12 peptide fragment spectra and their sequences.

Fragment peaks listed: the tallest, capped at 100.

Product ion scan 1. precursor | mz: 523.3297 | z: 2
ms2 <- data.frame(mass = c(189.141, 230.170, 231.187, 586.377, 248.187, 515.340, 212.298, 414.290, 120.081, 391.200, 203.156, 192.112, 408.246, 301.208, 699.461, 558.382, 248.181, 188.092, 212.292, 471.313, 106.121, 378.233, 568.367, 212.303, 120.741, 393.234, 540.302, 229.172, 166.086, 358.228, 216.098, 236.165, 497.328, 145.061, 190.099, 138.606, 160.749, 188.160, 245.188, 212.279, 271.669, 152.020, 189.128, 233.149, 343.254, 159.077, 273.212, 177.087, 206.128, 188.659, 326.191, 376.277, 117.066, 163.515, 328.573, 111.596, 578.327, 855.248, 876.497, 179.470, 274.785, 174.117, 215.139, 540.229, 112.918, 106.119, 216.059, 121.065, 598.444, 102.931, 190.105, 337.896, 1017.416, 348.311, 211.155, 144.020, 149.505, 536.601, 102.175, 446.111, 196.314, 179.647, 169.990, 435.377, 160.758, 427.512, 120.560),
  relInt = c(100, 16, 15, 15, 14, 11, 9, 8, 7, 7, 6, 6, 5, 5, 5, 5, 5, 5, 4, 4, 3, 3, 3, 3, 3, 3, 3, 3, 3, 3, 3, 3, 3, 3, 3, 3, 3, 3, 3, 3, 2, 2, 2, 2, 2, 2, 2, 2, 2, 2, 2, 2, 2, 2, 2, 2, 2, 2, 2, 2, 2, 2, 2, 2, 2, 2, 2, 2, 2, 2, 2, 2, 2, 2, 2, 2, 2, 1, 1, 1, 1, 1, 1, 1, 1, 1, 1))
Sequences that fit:
1) [+229.1629]-ALTALLGSA: 0.90
Bonds covered: 6 of 8
Labelled peaks: y2-H2O+ at 159.077 | y2+ at 177.087 | y3-H2O+ at 216.098 | whole tag at 230.170 | a1+ at 273.212 | b1+ at 301.208 | b2+ at 414.290 | b3-H2O+ at 497.328 | b3+ at 515.340 | a4+ at 558.382 | b4-H2O+ at 568.367 | b4+ at 586.377 | b5+ at 699.461

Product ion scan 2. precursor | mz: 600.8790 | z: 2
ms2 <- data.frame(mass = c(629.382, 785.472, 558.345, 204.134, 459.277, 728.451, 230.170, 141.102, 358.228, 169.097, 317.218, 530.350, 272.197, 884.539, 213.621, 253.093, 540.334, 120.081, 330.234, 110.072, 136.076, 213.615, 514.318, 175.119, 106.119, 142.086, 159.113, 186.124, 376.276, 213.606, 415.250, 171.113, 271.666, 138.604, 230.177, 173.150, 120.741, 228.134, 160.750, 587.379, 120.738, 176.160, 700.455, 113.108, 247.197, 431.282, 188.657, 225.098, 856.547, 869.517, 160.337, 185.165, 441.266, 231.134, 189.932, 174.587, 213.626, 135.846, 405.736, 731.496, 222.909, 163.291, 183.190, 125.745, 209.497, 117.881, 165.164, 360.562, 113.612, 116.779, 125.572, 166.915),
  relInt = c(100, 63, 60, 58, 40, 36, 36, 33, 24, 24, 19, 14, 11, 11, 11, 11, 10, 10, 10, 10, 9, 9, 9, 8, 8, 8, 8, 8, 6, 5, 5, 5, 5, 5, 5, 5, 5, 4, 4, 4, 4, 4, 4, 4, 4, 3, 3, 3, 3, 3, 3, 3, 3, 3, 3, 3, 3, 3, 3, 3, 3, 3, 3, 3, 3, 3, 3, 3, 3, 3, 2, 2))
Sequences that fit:
1) [+229.1629]-SVRGLRQR: 0.95
Bonds covered: 3 of 7 | Source protein: GH27293p (CG6785, Q8T0J2) | Residues: 411-418
Labelled peaks: b4+ at 629.382 | y6+ at 785.472 | y7+ at 884.539

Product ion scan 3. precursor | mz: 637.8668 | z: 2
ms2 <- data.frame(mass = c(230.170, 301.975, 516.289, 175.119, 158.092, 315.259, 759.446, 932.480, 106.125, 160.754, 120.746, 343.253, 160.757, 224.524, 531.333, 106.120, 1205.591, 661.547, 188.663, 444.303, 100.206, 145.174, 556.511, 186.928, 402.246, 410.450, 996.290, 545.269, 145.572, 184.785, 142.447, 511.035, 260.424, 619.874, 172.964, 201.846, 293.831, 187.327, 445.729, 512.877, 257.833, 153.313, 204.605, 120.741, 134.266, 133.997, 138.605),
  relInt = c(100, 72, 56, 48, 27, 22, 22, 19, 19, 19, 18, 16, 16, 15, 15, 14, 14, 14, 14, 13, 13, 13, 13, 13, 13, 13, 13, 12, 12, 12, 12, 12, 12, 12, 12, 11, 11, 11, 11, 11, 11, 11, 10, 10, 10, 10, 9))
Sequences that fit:
1) [+229.1629]-ITSIDNGGLR: 0.99
Bonds covered: 6 of 9 | Source protein: Heat shock factor protein (Hsf, P22813) | Residues: 112-121
Labelled peaks: y1-NH3+ at 158.092 | y1+ at 175.119 | whole tag at 230.170 | a1+ at 315.259 | b1+ at 343.253 | y4+ at 402.246 | b2+ at 444.303 | y5+ at 516.289 | b3+ at 531.333 | b5+ at 759.446 | y9+ at 932.480

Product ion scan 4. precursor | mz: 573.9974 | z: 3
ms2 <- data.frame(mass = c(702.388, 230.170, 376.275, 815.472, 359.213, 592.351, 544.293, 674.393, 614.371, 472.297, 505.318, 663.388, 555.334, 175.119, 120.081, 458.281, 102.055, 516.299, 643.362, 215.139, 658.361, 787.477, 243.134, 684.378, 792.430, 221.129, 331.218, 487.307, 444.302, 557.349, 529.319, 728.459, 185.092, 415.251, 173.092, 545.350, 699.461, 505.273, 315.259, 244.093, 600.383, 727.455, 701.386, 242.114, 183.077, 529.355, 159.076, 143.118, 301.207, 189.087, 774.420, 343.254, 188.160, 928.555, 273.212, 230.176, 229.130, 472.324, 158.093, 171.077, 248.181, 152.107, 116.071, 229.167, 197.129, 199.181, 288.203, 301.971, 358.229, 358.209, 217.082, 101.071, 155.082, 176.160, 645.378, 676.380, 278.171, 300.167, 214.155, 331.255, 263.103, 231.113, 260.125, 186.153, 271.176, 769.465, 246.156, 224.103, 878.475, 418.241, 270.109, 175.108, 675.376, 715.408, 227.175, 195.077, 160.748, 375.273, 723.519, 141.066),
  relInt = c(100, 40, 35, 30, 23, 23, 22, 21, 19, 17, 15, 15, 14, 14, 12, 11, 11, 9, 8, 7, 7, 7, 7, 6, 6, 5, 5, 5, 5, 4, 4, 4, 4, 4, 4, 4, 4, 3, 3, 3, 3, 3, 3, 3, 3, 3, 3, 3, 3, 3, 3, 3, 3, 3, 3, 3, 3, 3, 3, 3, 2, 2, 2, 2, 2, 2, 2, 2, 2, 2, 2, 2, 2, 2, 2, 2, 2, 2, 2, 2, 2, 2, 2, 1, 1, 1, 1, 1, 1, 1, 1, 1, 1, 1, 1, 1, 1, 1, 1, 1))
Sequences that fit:
1) [+229.1629]-ELTELLEASEK[+229.1629]: 0.99
Bonds covered: 9 of 10
Labelled peaks: imm. E at 102.055 | internal AS-H2O at 141.066 | internal AS at 159.076 | internal SE-CO at 189.087 | internal LT-H2O at 197.129 | internal LL-CO at 199.181 | internal LT at 215.139 | internal SE at 217.082 | internal LL at 227.175 | whole tag at 230.170 | internal EL at 243.134 | a1+ at 331.218 | b1+ at 359.213 | y1+ at 376.275 | a2+ at 444.302 | b2+ at 472.297 | y2-H2O+ at 487.307 | y2+ at 505.318 | a3+ at 545.350 | b3-H2O+ at 555.334 | y3+ at 592.351 | y4-H2O+ at 645.378 | y4+ at 663.388 | a4+ at 674.393 | b4-H2O+ at 684.378 | b4+ at 702.388 | y5-H2O+ at 774.420 | a5+ at 787.477 | y5+ at 792.430 | b5+ at 815.472 | b6+ at 928.555

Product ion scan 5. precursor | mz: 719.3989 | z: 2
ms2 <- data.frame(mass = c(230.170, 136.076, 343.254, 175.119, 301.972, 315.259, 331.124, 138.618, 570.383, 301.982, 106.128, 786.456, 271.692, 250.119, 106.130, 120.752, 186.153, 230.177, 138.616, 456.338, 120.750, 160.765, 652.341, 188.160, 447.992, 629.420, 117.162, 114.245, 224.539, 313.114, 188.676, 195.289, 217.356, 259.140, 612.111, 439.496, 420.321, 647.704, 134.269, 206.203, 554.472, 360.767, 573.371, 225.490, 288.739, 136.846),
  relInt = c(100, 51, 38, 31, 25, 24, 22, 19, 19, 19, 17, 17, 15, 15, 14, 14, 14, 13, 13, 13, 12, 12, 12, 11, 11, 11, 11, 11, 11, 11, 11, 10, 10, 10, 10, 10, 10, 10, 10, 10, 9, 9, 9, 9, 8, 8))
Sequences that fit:
1) [+229.1629]-LLNSENYVTR: 0.98
Bonds covered: 5 of 9 | Source protein: Protein Mo25 (Mo25, P91891) | Residues: 217-226
Labelled peaks: imm. Y at 136.076 | y1+ at 175.119 | whole tag at 230.170 | y2-NH3+ at 259.140 | internal NSE-H2O at 313.114 | a1+ at 315.259 | internal NSE at 331.124 | b1+ at 343.254 | b2+ at 456.338 | b3+ at 570.383 | y5+ at 652.341 | b5+ at 786.456

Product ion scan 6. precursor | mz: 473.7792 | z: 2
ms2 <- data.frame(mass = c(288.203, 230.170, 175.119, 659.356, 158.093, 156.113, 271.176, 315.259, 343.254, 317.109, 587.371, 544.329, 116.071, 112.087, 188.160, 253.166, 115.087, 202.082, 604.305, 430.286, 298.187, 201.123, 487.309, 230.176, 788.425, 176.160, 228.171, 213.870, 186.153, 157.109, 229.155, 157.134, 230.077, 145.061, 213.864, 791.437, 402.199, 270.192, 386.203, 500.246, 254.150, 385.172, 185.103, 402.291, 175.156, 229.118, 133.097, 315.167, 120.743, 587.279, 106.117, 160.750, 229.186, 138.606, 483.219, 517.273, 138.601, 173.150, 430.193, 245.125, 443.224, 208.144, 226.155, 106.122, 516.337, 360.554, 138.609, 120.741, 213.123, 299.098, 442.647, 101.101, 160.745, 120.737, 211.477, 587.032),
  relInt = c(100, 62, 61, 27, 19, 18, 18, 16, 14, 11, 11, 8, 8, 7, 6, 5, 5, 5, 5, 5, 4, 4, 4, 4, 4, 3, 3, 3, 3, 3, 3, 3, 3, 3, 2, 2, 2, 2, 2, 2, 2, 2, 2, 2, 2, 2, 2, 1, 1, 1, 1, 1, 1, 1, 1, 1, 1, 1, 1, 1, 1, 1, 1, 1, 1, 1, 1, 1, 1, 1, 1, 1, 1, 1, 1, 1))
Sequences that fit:
1) [+229.1629]-ISGGDLR: 0.99
Bonds covered: 6 of 6 | Source protein: Replication factor C subunit 2 (Rfc37, Q9VX15) | Residues: 224-230
Labelled peaks: imm. R-NH3 at 112.087 | internal SG at 145.061 | y1-H2O+ at 157.109 | y1-NH3+ at 158.093 | y1+ at 175.119 | internal DL-CO at 201.123 | internal SGG at 202.082 | internal DL at 229.118 | internal GGD at 230.077 | whole tag at 230.170 | y2-H2O+ at 270.192 | y2-NH3+ at 271.176 | y2+ at 288.203 | a1+ at 315.259 | internal SGGD at 317.109 | b1+ at 343.254 | y3-NH3+ at 386.203 | a2+ at 402.291 | b2+ at 430.286 | y4-NH3+ at 443.224 | b3+ at 487.309 | y5-NH3+ at 500.246 | a4+ at 516.337 | y5+ at 517.273 | b4+ at 544.329 | y6-NH3+ at 587.279 | y6+ at 604.305 | b5+ at 659.356

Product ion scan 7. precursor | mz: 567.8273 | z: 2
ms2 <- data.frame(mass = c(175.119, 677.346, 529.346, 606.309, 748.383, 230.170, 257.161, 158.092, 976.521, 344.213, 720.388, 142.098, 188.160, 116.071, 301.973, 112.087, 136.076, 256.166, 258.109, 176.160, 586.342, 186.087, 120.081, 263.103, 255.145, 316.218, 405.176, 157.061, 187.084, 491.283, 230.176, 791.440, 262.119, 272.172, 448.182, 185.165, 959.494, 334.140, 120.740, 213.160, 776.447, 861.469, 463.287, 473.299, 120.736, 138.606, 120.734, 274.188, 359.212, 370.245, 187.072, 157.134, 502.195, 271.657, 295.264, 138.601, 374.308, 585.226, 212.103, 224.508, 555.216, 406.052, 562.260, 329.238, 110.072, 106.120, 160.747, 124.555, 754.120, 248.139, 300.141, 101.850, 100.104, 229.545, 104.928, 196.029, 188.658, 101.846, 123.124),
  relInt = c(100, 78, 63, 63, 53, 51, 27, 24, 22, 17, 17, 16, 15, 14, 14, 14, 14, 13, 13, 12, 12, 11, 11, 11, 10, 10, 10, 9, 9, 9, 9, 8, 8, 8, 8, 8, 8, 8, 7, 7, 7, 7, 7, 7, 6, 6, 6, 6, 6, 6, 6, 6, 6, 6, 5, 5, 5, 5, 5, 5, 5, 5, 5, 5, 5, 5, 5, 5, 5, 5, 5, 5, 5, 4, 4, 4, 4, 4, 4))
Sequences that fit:
1) [+229.1629]-NFDAAIVR: 0.99
Bonds covered: 7 of 7 | Source protein: GH03305p (Phgdh, Q9VKI8) | Residues: 46-53
Labelled peaks: imm. R-NH3 at 112.087 | imm. F at 120.081 | y1-NH3+ at 158.092 | y1+ at 175.119 | internal IV-CO at 185.165 | internal DA at 187.072 | internal IV at 213.160 | whole tag at 230.170 | internal AAI at 256.166 | y2-NH3+ at 257.161 | internal DAA at 258.109 | internal FD at 263.103 | y2+ at 274.188 | a1+ at 316.218 | internal FDA at 334.140 | b1+ at 344.213 | y3-NH3+ at 370.245 | internal FDAA at 405.176 | a2+ at 463.287 | b2+ at 491.283 | y5+ at 529.346 | b3+ at 606.309 | b4+ at 677.346 | a5+ at 720.388 | b5+ at 748.383 | y7+ at 791.440 | b6+ at 861.469

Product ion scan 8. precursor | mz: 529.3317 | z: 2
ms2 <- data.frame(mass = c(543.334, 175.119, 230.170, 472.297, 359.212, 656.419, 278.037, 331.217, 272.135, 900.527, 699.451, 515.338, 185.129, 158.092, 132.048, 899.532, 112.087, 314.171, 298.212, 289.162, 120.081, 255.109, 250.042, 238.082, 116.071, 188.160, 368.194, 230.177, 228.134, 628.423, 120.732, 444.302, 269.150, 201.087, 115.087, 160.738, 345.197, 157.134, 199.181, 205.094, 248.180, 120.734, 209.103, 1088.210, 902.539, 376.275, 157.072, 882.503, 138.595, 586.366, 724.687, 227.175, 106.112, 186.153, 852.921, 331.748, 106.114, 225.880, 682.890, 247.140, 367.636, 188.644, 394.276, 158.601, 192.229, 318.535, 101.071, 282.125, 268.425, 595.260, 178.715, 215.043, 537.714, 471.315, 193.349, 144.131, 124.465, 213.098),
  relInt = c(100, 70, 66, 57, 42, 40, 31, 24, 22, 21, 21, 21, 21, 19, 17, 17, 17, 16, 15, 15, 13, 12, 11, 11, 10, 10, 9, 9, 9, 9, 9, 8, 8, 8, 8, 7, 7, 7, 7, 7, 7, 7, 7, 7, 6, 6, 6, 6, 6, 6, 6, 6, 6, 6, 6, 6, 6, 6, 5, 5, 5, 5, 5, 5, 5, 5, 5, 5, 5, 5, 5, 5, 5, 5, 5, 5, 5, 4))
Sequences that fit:
1) [+229.1629]-ELALLNR: 0.98
Bonds covered: 6 of 6 | Source protein: BcDNA.LD26519 (dbr, Q9V474) | Residues: 892-898
Labelled peaks: imm. R-NH3 at 112.087 | internal LA-CO at 157.134 | y1-NH3+ at 158.092 | y1+ at 175.119 | internal LA at 185.129 | internal LL-CO at 199.181 | internal LL at 227.175 | internal LN at 228.134 | whole tag at 230.170 | y2-NH3+ at 272.135 | y2+ at 289.162 | internal LAL at 298.212 | a1+ at 331.217 | b1+ at 359.212 | a2+ at 444.302 | b2+ at 472.297 | b3+ at 543.334 | y5+ at 586.366 | a4+ at 628.423 | b4+ at 656.419 | y6+ at 699.451

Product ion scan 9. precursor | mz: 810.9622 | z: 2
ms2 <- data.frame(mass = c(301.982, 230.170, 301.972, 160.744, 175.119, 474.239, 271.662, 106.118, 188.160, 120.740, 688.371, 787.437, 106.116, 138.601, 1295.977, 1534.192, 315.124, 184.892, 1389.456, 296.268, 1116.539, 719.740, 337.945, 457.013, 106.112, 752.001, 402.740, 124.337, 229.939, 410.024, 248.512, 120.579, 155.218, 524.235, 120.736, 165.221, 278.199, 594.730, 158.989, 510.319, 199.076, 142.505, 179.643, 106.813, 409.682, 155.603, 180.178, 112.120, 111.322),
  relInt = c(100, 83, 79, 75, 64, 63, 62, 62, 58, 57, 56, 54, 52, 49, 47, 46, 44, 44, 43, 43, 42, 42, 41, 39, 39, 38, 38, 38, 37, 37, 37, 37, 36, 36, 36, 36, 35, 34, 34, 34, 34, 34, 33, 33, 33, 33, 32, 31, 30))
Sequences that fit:
1) [+229.1629]-EDLTVSAQLFLR: 0.90
Bonds covered: 4 of 11 | Source protein: Zinc-finger protein at 72D, isoform B (Zn72D, Q86BI3) | Residues: 799-810
Labelled peaks: y1+ at 175.119 | whole tag at 230.170 | b2+ at 474.239 | b4+ at 688.371 | b5+ at 787.437

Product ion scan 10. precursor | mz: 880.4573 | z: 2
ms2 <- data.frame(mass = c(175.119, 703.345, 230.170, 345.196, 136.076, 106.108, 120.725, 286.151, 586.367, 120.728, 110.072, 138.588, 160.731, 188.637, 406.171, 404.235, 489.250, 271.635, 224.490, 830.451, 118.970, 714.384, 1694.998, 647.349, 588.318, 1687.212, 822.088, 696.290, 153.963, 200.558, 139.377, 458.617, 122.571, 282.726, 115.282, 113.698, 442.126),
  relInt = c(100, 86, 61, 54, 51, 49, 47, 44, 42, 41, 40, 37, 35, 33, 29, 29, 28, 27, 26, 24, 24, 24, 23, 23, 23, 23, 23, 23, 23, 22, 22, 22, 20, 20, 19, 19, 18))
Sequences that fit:
1) [+229.1629]-DSGVDIDAGDALVQR: 0.90
Bonds covered: 6 of 14
Labelled peaks: y1+ at 175.119 | whole tag at 230.170 | y2-NH3+ at 286.151 | b1+ at 345.196 | a2+ at 404.235 | b3+ at 489.250 | y5+ at 586.367 | b4+ at 588.318 | b5+ at 703.345

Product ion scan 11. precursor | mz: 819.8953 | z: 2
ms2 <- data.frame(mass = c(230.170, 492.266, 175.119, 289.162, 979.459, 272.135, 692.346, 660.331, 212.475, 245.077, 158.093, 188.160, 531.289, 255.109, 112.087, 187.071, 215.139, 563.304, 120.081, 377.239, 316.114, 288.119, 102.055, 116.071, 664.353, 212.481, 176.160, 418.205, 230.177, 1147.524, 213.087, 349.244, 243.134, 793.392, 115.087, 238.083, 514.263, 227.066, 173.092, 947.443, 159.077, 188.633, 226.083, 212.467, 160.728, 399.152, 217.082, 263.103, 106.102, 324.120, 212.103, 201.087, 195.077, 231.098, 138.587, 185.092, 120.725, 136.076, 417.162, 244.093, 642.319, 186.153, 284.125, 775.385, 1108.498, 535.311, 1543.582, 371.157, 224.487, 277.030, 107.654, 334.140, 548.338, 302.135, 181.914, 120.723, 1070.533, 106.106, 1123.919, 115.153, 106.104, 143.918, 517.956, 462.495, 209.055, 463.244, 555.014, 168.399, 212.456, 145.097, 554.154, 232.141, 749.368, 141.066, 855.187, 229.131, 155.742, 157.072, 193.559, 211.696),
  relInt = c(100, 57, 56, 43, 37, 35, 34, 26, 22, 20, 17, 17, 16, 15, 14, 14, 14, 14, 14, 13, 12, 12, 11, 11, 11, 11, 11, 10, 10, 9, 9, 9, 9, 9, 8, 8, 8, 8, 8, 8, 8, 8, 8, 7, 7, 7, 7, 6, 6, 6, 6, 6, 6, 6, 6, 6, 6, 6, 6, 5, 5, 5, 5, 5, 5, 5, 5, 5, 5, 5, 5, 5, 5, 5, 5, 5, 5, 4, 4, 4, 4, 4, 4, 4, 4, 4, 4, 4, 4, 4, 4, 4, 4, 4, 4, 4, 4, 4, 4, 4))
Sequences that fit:
1) [+229.1629]-FDAETADELENR: 0.99
Bonds covered: 10 of 11 | Source protein: E3 ubiquitin-protein ligase Bre1 (Bre1, Q9VRP9) | Residues: 110-121
Labelled peaks: imm. E at 102.055 | imm. R-NH3 at 112.087 | imm. F at 120.081 | internal TA-CO at 145.097 | y1-NH3+ at 158.093 | internal DA-CO at 159.077 | internal TA at 173.092 | y1+ at 175.119 | internal DA at 187.071 | internal AE at 201.087 | internal ET-H2O at 213.087 | internal EL-CO at 215.139 | internal DE-CO at 217.082 | internal EN-H2O at 226.083 | internal DE-H2O at 227.066 | whole tag at 230.170 | internal ET at 231.098 | internal EL at 243.134 | internal EN at 244.093 | internal DE at 245.077 | y2-NH3+ at 272.135 | internal AET-H2O at 284.125 | internal TAD at 288.119 | y2+ at 289.162 | internal AET at 302.135 | internal DAE at 316.114 | a1+ at 349.244 | b1+ at 377.239 | internal DAET at 417.162 | y3+ at 418.205 | b2+ at 492.266 | y4-NH3+ at 514.263 | y4+ at 531.289 | a3+ at 535.311 | b3+ at 563.304 | y5-H2O+ at 642.319 | y5+ at 660.331 | a4+ at 664.353 | b4+ at 692.346 | b5-H2O+ at 775.385 | b5+ at 793.392 | y8+ at 947.443 | b7+ at 979.459 | b8+ at 1108.498 | y10+ at 1147.524

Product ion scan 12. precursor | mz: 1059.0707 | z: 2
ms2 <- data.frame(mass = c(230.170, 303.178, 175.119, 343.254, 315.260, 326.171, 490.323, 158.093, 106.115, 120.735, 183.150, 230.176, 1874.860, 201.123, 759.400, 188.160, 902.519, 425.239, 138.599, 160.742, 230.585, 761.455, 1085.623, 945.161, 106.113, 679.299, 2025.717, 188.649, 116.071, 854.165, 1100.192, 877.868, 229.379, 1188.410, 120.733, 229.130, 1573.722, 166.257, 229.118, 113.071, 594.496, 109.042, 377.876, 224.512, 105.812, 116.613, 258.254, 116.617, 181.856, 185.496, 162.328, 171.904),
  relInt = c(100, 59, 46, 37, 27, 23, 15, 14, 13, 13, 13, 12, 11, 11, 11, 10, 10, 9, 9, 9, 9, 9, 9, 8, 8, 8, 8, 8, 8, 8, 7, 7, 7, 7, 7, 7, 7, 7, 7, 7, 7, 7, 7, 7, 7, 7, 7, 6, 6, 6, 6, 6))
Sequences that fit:
1) [+229.1629]-IFSPLDVEIDLEVDGAR: 0.90
Bonds covered: 6 of 16 | Source protein: Nuclear RNA export factor 2 (nxf2, Q9VV73) | Residues: 291-307
Labelled peaks: y1-NH3+ at 158.093 | y1+ at 175.119 | y2-NH3+ at 229.130 | whole tag at 230.170 | y3+ at 303.178 | a1+ at 315.260 | internal PLD at 326.171 | b1+ at 343.254 | internal PLDV at 425.239 | b2+ at 490.323 | y7+ at 759.400 | b6+ at 902.519

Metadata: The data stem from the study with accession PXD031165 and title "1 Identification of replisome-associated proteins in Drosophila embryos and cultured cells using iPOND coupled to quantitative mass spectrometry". Taxonomy: Drosophila melanogaster. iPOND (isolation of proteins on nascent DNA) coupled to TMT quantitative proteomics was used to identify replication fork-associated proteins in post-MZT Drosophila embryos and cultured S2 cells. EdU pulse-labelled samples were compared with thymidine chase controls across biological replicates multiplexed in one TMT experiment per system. Recorded for this sample: material: whole embryos; time: 3-5 h after egg laying (post-MZT); extract: iPOND streptavidin pull-down of EdU-labelled nascent chromatin; multiplexed conditions: EdU pulse and thymidine chase replicates. Protein cleavage by trypsin. Fragmentation technique: HCD.